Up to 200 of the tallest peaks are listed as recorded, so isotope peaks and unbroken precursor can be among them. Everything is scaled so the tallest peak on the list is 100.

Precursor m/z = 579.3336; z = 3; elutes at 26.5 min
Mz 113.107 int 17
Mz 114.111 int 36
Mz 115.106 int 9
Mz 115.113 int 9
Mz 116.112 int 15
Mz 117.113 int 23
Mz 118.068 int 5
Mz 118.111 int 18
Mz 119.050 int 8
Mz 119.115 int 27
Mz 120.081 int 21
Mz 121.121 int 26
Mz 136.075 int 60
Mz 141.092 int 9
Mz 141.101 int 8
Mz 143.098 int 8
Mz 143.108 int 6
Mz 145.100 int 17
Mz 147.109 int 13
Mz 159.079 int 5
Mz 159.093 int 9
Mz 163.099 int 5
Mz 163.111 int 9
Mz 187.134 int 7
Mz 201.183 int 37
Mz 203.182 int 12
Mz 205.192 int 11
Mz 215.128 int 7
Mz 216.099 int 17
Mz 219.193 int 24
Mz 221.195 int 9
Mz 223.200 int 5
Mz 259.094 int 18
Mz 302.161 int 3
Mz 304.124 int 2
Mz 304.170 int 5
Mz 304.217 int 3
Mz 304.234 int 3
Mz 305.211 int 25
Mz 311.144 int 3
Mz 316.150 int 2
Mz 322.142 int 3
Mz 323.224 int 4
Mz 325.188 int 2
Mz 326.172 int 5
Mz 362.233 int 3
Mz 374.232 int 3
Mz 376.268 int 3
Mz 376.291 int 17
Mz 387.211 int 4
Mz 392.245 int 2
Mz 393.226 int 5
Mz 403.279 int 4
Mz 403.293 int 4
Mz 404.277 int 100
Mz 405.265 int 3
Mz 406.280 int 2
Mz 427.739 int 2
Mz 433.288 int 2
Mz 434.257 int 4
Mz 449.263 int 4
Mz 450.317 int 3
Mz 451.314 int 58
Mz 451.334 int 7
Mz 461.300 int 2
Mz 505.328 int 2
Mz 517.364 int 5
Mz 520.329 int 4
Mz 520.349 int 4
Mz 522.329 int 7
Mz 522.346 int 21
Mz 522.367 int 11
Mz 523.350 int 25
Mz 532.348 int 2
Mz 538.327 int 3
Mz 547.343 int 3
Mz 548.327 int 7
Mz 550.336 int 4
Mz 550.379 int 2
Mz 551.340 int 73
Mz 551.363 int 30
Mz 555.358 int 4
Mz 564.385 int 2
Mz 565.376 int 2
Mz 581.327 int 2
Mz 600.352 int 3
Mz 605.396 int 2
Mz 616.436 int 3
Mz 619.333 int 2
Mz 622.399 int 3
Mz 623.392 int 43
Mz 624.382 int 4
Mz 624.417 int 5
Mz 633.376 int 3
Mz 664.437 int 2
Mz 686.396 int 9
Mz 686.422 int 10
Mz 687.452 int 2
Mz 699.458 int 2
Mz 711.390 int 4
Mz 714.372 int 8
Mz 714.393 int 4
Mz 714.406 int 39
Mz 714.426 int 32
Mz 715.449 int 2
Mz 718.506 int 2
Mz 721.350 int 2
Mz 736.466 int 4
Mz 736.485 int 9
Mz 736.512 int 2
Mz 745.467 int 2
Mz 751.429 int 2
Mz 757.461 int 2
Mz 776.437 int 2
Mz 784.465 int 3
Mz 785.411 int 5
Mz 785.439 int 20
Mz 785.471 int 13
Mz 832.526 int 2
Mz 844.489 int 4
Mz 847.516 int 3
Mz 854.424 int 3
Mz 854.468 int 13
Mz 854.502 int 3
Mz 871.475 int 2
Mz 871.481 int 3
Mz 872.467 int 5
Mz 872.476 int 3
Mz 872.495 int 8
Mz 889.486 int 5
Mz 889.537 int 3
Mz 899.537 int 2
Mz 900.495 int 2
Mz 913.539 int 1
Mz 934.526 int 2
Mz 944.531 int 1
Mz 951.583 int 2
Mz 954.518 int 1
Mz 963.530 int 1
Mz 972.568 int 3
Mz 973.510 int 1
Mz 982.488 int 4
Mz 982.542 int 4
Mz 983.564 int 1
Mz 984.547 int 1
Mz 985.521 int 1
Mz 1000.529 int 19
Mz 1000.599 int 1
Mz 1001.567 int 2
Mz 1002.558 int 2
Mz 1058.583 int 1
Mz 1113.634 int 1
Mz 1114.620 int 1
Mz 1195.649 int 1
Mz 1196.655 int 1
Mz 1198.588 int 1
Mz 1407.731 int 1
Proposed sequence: [iTRAQ8plex]-VFYASQLTAK[iTRAQ8plex]
Posterior probability: 99%
Mods: an iTRAQ 8-plex tag on the N-terminus and an iTRAQ 8-plex tag on K10; Mass error: -19.6 ppm; Explained intensity: 55%; Bond coverage: 9 of 9; Stretches of unproven order: none
Fragment annotation:
b1	404.277
b2	551.340
imm(Y)	136.075
y1	451.314
y3	623.392
b3	714.406
tag reporter	114.111
tag reporter	119.115
tag reporter	121.121
a2	523.350
cleaved tag	305.211
tag reporter	117.113
y2	522.346
b4	785.439
b6	1000.529
tag reporter	118.111
tag reporter	113.107
a1	376.291
int(SQ)	216.099
tag reporter	116.112
b5-H2O	854.468
a3	686.422
tag reporter	115.106
y4	736.485
tag reporter	115.113
a5	844.489
b6-H2O	982.542
y5-NH3	847.516
int(YAS)	322.142
b5	872.476
int(YAS-H2O)	304.124
y3-H2O	605.396
y2-NH3	505.328
y6	951.583
y6-NH3	934.526
b7	1113.634
b7 iso1	1114.620

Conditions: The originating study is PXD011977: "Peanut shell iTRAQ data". The specimen is from Arachis hypogaea. Conditions of this sample: run type: fraction series; material: shell; extract: high-pH reversed-phase peptide fraction; itraq channels: mixed treatment conditions. The peptides come from proteins digested with trypsin. Instrument = TripleTOF 5600.